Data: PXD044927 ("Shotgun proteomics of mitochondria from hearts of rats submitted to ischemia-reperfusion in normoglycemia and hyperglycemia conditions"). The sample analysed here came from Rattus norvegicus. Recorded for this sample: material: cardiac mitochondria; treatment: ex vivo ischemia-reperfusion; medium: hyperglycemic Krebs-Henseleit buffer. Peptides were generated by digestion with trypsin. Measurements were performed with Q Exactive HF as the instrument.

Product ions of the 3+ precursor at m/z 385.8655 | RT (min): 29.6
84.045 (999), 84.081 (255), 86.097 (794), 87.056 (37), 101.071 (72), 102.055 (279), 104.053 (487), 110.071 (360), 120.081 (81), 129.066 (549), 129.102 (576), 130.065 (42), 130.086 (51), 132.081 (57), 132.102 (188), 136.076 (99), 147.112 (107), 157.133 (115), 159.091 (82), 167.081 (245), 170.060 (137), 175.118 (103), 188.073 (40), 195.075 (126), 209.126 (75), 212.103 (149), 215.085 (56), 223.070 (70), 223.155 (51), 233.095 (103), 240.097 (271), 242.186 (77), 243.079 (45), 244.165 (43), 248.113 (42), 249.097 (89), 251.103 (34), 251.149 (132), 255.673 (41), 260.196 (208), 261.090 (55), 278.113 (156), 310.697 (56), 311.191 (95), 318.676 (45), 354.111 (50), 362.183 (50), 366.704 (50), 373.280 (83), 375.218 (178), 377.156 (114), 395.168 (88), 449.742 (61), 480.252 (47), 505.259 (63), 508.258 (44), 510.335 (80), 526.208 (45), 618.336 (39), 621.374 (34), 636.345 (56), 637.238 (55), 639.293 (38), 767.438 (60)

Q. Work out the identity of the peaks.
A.
| m/z | ion |
|---|---|
| 84.045 | Imm-E-18 |
| 86.097 | Imm-L/I |
| 104.053 | Imm-M |
| 110.071 | Imm-H |
| 102.055 | a1 |
| 240.097 | b2-18 |
| 84.081 | Imm-K-17 |
| 260.196 | y2 |
| 132.102 | y1 |
| 375.218 | y6-18^2+ |
| 377.156 | int EQH-18 |
| 311.191 | y5-17^2+ |
| 395.168 | int EQH |
| 373.280 | y3 |
| 510.335 | y4 |
| 242.186 | y2-18 |
| 101.071 | Imm-Q |
| 505.259 | y8-17^2+ |
| 449.742 | y7^2+ |
| 767.438 | y6 |
| 526.208 | int MEQH |
| 255.673 | y4^2+ |
| 621.374 | y5-17 |

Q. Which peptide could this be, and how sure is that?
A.
1. EQMEQHLKL, probability 0.99

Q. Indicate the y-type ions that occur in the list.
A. y1, y2, y3, y4, y6 and y7.

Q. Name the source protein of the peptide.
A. Medium-chain acyl-CoA ligase ACSF2, mitochondrial (Acsf2, Q499N5), residues 607 to 615; number of other genes with the same peptide: 1.

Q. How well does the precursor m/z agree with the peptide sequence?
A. Taking 385.8657 as the calculated m/z, the error equals -0.6 ppm.

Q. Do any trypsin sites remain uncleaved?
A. Count: 1. Location: after K8.